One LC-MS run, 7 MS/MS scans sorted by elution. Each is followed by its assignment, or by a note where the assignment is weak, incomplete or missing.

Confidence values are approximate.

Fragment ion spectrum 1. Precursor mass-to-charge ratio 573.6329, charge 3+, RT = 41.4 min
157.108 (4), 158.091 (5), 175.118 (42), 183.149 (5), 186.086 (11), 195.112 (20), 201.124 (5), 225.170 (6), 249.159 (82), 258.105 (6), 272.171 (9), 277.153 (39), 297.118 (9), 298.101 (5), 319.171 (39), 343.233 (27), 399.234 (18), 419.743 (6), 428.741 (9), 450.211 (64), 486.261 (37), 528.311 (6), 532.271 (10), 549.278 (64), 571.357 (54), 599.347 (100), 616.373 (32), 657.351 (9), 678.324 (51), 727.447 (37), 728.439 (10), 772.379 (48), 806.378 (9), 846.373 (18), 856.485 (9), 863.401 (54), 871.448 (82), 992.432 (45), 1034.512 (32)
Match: no reliable match

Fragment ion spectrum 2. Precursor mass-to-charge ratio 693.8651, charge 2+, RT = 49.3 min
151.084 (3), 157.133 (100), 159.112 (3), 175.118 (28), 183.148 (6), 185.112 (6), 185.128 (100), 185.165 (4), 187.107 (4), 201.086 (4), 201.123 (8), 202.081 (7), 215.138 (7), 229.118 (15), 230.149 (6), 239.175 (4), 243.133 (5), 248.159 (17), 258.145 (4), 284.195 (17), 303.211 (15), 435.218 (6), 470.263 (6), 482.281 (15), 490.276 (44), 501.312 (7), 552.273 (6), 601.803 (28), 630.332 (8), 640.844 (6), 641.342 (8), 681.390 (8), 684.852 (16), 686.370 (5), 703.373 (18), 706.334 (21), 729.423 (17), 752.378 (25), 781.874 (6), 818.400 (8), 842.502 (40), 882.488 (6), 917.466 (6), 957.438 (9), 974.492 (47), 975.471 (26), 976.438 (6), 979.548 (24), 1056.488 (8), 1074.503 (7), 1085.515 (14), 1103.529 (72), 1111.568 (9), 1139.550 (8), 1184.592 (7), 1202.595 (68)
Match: AIVEGVDKTGFTK and a sodium ion in place of a proton (+21.982 Da), position not fixed by the fragments
Reliability: fairly high, 90%
Protein match: Nitrite oxidoreductase beta subunit (nxrB, U6BKS5)
Location: 136-148
Peaks accounted for: a2 = 157.133, b2 = 185.128, int(VE-CO) = 201.123, int(VE) = 229.118, y2-H2O = 230.149, y2 = 248.159, b3 = 284.195, y4-NH3 = 435.218, b5 = 470.263, y10++ = 552.273, y11++ = 601.803, y6 = 681.390, precursor-H2O++ = 684.852, b7 = 706.334, y7 = 818.400, y8 = 917.466, y9 = 974.492, b10-NH3 = 975.471, y10-H2O = 1085.515, y10 = 1103.529, y11-H2O = 1184.592, y11 = 1202.595

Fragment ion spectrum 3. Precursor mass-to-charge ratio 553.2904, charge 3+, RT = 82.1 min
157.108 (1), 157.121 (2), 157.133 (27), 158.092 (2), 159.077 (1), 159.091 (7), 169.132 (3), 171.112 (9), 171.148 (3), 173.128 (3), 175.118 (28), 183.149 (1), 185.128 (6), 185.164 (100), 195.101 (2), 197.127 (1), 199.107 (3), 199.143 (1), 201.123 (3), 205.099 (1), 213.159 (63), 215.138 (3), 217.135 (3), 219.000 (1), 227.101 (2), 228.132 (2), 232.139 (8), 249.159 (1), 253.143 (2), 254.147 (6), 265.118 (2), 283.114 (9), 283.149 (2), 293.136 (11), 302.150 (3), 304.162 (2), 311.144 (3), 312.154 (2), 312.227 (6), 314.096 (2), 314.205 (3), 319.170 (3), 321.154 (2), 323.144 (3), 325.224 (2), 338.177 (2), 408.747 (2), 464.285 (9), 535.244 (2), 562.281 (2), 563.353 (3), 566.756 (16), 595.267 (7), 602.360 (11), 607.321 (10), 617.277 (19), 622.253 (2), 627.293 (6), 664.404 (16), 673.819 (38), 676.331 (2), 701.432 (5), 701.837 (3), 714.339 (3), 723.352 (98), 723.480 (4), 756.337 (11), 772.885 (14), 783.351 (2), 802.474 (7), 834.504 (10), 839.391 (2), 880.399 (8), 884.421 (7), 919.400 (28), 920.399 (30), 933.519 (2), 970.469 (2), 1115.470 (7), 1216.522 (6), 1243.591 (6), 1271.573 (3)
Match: IVVITPEYNPTAYR plus a sodium ion in place of a proton (+21.982 Da), site not determined
Reliability: fairly high, 90%
Peaks accounted for: y1-H2O = 157.108, y1-NH3 = 158.092, int(TP-CO) = 171.112, int(VV-CO) = 171.148, y1 = 175.118, a2 = 185.164, int(IT-H2O) = 197.127, int(TP) = 199.107, int(VV) = 199.143, b2 = 213.159, int(IT) = 215.138, y5++ = 304.162, b3 = 312.227, int(VIT) = 314.205, y2-NH3 = 321.154, y2 = 338.177, y9++ = 566.756, y5 = 607.321, y10++ = 617.277, y11++ = 673.819, y12++ = 723.352, y13++ = 772.885, y7 = 884.421, y9-NH3 = 1115.470, y10-NH3 = 1216.522

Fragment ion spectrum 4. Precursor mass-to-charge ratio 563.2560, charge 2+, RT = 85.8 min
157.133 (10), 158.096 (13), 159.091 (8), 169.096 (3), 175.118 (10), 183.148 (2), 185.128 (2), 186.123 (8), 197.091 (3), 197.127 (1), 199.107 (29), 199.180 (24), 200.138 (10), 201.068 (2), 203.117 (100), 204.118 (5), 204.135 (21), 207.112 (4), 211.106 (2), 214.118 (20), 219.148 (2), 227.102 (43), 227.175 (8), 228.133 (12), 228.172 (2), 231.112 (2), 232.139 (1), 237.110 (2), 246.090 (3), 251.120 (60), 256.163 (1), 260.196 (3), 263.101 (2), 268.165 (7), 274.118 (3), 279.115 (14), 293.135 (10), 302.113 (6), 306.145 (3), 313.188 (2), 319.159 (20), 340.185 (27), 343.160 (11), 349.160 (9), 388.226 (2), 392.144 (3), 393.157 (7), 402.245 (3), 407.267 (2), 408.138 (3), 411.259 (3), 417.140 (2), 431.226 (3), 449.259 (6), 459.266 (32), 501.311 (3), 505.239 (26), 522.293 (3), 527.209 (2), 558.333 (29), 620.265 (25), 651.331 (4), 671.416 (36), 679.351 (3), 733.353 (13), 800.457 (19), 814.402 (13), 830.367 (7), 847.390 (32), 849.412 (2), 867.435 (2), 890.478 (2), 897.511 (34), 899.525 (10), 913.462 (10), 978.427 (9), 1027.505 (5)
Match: FMP(ox)LDWDGK selected as M+1
Reliability: low, 50%
Alternatives: FM(ox)PLDWDGK selected as M+1 (very low, 5%)
The peaks do not settle the modification site.
Peaks accounted for (best match): immonium W = 159.091, y2-H2O = 186.123, y2 = 204.135, a2 = 251.120, b2 = 279.115, y3 = 319.159, int(DWD) = 417.140, b4 = 505.239, b5 = 620.265, y6 = 733.353

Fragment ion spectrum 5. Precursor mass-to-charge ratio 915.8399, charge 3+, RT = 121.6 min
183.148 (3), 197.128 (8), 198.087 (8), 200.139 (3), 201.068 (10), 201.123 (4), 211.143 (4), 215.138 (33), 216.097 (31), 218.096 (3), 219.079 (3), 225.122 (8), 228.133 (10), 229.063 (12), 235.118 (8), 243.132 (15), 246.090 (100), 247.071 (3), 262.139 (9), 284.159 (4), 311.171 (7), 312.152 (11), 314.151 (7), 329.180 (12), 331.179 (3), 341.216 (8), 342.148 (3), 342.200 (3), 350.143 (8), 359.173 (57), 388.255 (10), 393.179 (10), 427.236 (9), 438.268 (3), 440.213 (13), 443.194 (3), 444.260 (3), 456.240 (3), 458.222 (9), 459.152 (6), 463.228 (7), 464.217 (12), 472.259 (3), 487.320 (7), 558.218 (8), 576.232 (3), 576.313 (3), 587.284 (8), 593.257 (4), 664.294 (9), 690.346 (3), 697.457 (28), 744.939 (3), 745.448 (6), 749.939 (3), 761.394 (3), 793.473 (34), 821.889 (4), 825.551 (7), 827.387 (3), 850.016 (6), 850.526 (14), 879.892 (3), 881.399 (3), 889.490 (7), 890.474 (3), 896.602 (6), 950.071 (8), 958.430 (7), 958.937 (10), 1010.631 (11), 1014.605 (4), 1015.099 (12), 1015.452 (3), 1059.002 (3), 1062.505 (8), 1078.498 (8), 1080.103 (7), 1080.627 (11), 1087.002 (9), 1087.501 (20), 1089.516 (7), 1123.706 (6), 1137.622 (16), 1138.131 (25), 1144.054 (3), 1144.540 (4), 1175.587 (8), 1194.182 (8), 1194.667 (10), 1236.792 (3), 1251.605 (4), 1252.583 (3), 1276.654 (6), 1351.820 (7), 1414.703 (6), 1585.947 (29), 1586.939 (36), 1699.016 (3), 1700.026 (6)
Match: unknown

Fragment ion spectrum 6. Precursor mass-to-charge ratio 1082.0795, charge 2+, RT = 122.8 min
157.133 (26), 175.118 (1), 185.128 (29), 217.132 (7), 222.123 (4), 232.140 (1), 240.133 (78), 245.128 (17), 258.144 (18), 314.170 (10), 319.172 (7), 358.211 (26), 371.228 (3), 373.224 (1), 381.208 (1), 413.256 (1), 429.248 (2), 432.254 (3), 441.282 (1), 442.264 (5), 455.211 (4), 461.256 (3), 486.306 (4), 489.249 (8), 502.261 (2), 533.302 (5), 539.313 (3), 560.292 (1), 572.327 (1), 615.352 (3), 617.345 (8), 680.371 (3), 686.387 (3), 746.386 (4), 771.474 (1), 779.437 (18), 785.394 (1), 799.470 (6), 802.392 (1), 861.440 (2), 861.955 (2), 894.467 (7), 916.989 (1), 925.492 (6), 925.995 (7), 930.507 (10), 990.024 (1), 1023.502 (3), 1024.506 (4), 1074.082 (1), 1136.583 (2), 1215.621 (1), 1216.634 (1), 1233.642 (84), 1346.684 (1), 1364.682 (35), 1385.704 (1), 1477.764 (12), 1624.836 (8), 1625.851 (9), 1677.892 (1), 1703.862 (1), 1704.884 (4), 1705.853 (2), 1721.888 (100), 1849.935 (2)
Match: unassigned

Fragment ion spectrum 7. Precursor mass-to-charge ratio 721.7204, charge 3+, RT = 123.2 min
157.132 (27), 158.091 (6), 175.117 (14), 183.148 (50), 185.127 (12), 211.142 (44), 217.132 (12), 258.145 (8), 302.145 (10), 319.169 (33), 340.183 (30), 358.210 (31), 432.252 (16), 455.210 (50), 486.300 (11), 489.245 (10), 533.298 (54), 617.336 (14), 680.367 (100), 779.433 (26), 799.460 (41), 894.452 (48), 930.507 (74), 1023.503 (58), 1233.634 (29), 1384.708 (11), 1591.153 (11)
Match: none found

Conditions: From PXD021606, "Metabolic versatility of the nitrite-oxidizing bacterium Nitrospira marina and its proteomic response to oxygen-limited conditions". Species: Nitrospira marina Nb-295. The sample: strain: Nb-295; material: cells. The enzyme used for digestion was trypsin. MS instrument: Q Exactive.